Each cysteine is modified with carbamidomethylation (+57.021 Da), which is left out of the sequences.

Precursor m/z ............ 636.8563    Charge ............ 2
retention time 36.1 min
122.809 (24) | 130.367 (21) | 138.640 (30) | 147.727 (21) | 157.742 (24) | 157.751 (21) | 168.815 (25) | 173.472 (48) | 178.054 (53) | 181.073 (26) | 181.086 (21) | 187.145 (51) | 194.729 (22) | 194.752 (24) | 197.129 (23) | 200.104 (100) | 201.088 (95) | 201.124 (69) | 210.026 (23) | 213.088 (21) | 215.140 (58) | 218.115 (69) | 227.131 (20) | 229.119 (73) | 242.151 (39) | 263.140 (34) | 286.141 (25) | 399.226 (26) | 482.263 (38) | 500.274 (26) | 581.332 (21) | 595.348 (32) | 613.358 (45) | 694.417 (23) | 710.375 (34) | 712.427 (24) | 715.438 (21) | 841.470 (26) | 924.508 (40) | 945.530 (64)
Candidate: DLVTEIGDIIGK
Confidence: highly likely
Mods: none
Formula: C56H97N13O20
Precursor mass error: +0.6 ppm
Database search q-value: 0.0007
Precursor neutral mass: 1271.698 Da
Ion assignments:
y7	715.438
y9	945.530
b2	229.119
b7-H2O	710.375
a2	201.124

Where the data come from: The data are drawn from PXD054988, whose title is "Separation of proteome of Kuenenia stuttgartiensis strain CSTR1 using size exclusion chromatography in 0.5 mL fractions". organism=Candidatus Kuenenia stuttgartensis. Conditions of this sample: run type: fraction series; strain: CSTR1; material: cell extract; extract: size exclusion fraction F4 (0.5 mL); fraction: F4. Enzyme used for proteolysis: trypsin. Precursors were fragmented using HCD; instrument: Orbitrap Fusion.